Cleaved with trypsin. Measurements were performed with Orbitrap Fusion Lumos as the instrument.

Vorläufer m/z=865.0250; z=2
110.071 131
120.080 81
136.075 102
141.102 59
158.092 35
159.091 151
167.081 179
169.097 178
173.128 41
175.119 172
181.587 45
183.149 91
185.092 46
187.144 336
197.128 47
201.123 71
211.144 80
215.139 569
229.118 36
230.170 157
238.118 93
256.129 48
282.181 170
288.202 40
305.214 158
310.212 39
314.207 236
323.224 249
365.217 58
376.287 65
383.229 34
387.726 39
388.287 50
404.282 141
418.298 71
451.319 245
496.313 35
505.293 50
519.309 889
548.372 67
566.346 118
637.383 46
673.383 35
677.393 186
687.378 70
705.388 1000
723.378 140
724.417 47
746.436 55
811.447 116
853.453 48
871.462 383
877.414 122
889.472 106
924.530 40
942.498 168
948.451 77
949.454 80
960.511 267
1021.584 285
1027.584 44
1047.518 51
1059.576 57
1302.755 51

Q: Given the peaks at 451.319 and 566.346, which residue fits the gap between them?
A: Gap: 115.027 | Match: aspartate (D) | Residue mass: 115.027

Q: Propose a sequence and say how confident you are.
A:
1) TLVLPALPLSSADK(tmtpro): confident

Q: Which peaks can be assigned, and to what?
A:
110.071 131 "unknown"
120.080 81 "unknown"
136.075 102 "unknown"
141.102 59 "unknown"
158.092 35 "unknown"
159.091 151 "unknown"
167.081 179 "unknown"
169.097 178 "unknown"
173.128 41 "unknown"
175.119 172 "unknown"
181.587 45 "unknown"
183.149 91 "unknown"
185.092 46 "unknown"
187.144 336 "a2"
197.128 47 "b2-H2O"
201.123 71 "unknown"
211.144 80 "unknown"
215.139 569 "b2"
229.118 36 "unknown"
230.170 157 "unknown"
238.118 93 "unknown"
256.129 48 "unknown"
282.181 170 "internal LPA"
288.202 40 "unknown"
305.214 158 "cleaved tag"
310.212 39 "internal VLP"
314.207 236 "b3"
323.224 249 "unknown"
365.217 58 "unknown"
376.287 65 "unknown"
383.229 34 "unknown"
387.726 39 "unknown"
388.287 50 "unknown"
404.282 141 "unknown"
418.298 71 "unknown"
451.319 245 "y1"
496.313 35 "unknown"
505.293 50 "unknown"
519.309 889 "unknown"
548.372 67 "unknown"
566.346 118 "y2"
637.383 46 "y3"
673.383 35 "unknown"
677.393 186 "unknown"
687.378 70 "unknown"
705.388 1000 "unknown"
723.378 140 "unknown"
724.417 47 "y4"
746.436 55 "unknown"
811.447 116 "y5"
853.453 48 "unknown"
871.462 383 "unknown"
877.414 122 "unknown"
889.472 106 "unknown"
924.530 40 "y6"
942.498 168 "unknown"
948.451 77 "unknown"
949.454 80 "unknown"
960.511 267 "unknown"
1021.584 285 "y7"
1027.584 44 "unknown"
1047.518 51 "unknown"
1059.576 57 "unknown"
1302.755 51 "y10"

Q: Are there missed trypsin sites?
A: No missed sites.

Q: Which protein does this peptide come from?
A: CD109 antigen (Cd109, Q8R422), residues 86 to 99.

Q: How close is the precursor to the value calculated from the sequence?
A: m/z (calc) = 865.0252; error = -0.2 ppm.